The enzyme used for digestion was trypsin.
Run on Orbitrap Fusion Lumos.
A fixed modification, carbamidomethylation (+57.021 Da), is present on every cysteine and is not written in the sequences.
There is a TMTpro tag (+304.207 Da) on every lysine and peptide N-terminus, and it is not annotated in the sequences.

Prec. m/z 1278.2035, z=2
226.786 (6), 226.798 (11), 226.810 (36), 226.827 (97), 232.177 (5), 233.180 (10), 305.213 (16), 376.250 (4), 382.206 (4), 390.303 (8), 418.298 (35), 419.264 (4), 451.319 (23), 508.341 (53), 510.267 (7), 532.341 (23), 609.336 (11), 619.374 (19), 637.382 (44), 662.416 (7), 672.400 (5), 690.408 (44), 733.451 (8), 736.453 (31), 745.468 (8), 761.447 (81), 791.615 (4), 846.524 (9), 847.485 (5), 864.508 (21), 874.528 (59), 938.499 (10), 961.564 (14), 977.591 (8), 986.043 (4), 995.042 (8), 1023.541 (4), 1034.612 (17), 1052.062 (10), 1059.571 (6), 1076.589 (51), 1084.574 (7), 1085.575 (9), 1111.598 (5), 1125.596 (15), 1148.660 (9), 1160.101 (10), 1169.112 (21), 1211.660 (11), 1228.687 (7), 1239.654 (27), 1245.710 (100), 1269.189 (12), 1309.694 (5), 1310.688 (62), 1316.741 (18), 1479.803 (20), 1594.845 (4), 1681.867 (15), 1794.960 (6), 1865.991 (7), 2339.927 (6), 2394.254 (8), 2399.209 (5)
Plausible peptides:
* LNSAAISDYAPNGLQVEGK (prob. 99%)
Mods: only the fixed ones; Monoisotopic mass: 2554.3888 Da; Precursor neutral mass: 2554.392 Da; Residues the ladder does not order: none
Assigned peaks: y1 at 451.319, y2 at 508.341, y3 at 637.382, y4 at 736.453, y5 at 864.508, y6 at 977.591, y7 at 1034.612, y8 at 1148.660, y9 at 1245.710, y10 at 1316.741, y11 at 1479.803, y12 at 1594.845, y13 at 1681.867, y14 at 1794.960, y15 at 1865.991, b1 at 418.298, b2 at 532.341, b3 at 619.374, b4 at 690.408, b5 at 761.447, b6 at 874.528, b7 at 961.564, b8 at 1076.589, b9 at 1239.654, b10 at 1310.688, y5-NH3 at 847.485, y9-NH3 at 1228.687, b4-H2O at 672.400, b8-NH3 at 1059.571, a1 at 390.303, a4 at 662.416, a5 at 733.451, a9 at 1211.660, precursor-H2O++ at 1269.189, int PNGL at 382.206, int PNGLQ at 510.267, int PNGLQV at 609.336, intact tag at 305.213